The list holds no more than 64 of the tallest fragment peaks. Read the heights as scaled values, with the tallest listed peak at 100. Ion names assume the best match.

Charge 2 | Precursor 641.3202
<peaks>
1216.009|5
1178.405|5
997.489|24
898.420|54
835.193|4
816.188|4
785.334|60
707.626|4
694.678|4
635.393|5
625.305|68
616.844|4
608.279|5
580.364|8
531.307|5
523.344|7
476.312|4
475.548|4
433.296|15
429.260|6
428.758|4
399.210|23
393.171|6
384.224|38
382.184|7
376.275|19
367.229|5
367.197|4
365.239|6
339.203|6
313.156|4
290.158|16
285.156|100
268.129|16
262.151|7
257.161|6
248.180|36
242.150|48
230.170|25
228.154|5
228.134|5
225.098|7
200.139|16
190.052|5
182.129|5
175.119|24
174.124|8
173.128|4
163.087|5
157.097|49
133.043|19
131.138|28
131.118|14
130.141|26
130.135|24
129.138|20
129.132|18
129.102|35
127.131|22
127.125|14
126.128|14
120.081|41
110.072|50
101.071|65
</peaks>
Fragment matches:
  285.16 b(2)
  625.31 y(5)
  101.07 imm Q
  785.33 y(6)
  898.42 y(7)
  110.07 imm H
  157.10 b(1)
  384.22 b(3)
  129.10 a(1)
  997.49 y(8)
  175.12 y(1)
  399.21 y(3)
  133.04 imm C(cam)
  268.13 b(2)-NH3
  200.14 int. QV-CO
  382.18 y(3)-NH3
  225.10 int. HS
  262.15 y(2)
  393.17 y(6) 2+
  257.16 a(2)
  608.28 y(5)-NH3
  228.13 int. QV
  313.16 y(5) 2+
  367.20 b(3)-NH3
Proposed sequence: (carb)-LQVLC(cam)PEHSR (high)
Mass error: -2.9 ppm | Matched intensity: 58% | Order not fixed by the main ion series: P6-E7

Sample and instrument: organism=Homo sapiens. Experimental condition: strain: U1810; material: lung cancer cell line cells; time: 32 h after transfection; method: TMT-10plex, HiRIEF, Q Exactive. The protease here was trypsin. The peptide ions were fragmented by HCD.